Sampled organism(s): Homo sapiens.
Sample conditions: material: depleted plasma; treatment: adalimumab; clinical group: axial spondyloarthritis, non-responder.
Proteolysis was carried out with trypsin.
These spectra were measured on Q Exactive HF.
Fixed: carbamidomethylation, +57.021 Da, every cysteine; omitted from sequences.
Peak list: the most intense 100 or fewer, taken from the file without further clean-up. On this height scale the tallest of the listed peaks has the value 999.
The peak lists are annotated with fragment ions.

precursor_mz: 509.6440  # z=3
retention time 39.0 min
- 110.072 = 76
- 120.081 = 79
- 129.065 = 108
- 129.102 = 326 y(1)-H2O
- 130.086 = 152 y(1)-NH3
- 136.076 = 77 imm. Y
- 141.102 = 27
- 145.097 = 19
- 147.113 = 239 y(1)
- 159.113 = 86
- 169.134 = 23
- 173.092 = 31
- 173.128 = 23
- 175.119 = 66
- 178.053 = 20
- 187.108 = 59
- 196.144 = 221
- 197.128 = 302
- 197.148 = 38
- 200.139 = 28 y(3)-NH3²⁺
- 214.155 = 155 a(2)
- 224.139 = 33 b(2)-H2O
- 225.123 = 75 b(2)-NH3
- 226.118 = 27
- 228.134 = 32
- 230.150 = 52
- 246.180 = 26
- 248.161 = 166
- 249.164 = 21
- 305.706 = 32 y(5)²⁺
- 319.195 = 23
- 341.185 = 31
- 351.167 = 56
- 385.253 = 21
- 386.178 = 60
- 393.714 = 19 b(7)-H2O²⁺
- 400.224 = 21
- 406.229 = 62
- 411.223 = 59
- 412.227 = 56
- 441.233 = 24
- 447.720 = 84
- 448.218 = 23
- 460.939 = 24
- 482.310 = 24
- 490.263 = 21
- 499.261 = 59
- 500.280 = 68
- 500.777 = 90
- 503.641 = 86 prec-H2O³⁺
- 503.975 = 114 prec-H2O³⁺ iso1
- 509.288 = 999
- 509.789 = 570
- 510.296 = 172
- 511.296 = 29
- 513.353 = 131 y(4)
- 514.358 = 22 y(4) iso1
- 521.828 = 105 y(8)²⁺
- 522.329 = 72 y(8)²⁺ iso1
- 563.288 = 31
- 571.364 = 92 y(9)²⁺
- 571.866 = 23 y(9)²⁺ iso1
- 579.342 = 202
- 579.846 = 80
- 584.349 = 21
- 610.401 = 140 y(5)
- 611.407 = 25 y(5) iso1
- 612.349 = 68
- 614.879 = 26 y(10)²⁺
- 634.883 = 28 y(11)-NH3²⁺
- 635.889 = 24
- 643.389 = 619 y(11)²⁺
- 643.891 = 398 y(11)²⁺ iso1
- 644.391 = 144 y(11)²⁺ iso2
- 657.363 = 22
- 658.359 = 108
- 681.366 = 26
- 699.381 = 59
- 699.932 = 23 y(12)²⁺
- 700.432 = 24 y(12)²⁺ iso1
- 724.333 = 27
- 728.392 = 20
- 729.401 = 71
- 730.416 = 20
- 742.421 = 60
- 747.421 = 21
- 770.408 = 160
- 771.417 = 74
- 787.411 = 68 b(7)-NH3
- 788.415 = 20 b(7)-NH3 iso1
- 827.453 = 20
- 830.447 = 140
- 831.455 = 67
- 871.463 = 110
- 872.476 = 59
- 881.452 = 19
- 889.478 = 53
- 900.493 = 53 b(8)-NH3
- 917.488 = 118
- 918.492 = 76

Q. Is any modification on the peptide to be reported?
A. No, nothing to report.

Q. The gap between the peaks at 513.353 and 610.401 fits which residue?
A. The peaks are 97.048 apart, matching proline (P) with residue mass 97.053.

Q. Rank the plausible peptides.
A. QIGSVYRLPPLRK (confident)